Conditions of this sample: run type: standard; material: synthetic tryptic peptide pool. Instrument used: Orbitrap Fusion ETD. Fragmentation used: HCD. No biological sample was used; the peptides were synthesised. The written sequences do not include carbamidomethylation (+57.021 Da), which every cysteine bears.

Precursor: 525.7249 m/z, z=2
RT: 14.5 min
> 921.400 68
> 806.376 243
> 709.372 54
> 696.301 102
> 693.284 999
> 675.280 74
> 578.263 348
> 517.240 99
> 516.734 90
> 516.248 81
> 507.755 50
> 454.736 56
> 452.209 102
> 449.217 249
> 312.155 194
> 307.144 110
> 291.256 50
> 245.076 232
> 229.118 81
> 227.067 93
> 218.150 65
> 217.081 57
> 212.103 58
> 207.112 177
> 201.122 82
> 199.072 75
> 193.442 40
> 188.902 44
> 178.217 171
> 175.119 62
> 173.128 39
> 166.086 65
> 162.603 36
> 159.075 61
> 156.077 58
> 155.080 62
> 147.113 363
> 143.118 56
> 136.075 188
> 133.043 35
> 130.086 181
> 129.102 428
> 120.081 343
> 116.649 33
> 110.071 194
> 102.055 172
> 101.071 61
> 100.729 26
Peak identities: 147.11 -> y(1), 218.15 -> y(2), 449.22 -> y(4), 578.26 -> y(5), 693.28 -> y(6), 806.38 -> y(7), 921.40 -> y(8), 245.08 -> b(2), 129.10 -> y(1)-18, 130.09 -> y(1)-17, 201.12 -> y(2)-17, 675.28 -> y(6)-18, 227.07 -> b(2)-18, 102.06 -> a(1), 217.08 -> a(2), 229.12 -> int DI, 133.04 -> immonium C(cam)
Ranked matches: {"EDIDECAAK": "near certain"}
Theoretical neutral mass: 1049.4335 Da | Precursor error: +1.6 ppm | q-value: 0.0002 | Specificity: one end was not made by the enzyme | Residues whose order the peaks leave open: C6-A7